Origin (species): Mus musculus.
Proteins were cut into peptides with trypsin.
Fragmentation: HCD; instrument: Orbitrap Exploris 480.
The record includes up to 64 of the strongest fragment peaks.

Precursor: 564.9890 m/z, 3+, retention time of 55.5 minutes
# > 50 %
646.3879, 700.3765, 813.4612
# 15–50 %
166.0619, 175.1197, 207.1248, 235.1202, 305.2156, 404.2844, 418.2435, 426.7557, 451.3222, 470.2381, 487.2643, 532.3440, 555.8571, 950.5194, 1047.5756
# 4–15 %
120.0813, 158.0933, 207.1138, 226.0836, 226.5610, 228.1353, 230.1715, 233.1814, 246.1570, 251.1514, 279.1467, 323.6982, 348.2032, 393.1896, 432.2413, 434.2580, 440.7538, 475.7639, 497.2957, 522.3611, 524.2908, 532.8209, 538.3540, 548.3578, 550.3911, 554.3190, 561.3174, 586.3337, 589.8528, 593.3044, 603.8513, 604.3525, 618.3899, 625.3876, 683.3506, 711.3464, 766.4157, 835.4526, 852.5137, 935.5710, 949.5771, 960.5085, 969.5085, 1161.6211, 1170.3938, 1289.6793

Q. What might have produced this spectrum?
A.
1) (+304.21)-VQNPHLNVPSQR 99%

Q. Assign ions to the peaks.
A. 175.12 [y1], 487.26 [y4], 586.33 [y5], 700.38 [y6], 813.46 [y7], 950.52 [y8], 475.76 [y8++], 1047.58 [y9], 524.29 [y9++], 1161.62 [y10], 1289.68 [y11], 404.28 [b1], 532.34 [b2], 646.39 [b3], 440.75 [b5++], 497.30 [b6++], 554.32 [b7++], 603.85 [b8++], 158.09 [y1-NH3], 470.24 [y4-NH3], 683.35 [y6-NH3], 432.24 [b5-NH3++], 618.39 [a3], 207.12 [int. PH-CO], 228.14 [int. LN], 235.12 [int. PH], 251.15 [int. HL], 348.20 [int. PHL], 561.32 [int. PHLNV], 305.22 [cleaved tag], 604.35 [b8++ iso1]

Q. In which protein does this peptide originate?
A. A kinase anchor protein 11 (Akap11, E9Q777), residues 1220 to 1231.

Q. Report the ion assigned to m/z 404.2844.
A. m/z 404.2844 = b1; the first residue (V), charge 1+.

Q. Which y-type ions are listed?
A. y1, y4, y5, y6, y7, y8, y9, y10 and y11.